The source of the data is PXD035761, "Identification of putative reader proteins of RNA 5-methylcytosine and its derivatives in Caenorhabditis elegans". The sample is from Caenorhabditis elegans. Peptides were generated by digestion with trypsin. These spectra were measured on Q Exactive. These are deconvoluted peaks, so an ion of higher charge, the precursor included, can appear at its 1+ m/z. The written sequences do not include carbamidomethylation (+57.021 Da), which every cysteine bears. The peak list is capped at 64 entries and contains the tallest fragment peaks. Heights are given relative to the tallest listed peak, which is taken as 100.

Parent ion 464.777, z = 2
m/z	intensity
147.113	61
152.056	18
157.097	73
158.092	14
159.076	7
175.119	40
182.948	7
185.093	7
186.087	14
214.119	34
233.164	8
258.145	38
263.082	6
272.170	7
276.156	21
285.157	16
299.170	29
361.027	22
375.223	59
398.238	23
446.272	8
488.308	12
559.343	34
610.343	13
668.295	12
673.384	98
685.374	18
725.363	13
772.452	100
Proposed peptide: GVVNAIVEK (0.99)
Intensity explained: 77%; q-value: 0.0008; Residues the ladder does not order: G1-V2
Peak annotations: 147.113: y1, 157.097: b2, 158.092: int(NA-CO), 186.087: int(NA), 214.119: int(VN), 258.145: y2-H2O, 276.156: y2, 285.157: int(VNA), 299.170: int(NAI), 375.223: y3, 398.238: int(VNAI), 488.308: y4, 559.343: y5, 673.384: y6, 772.452: y7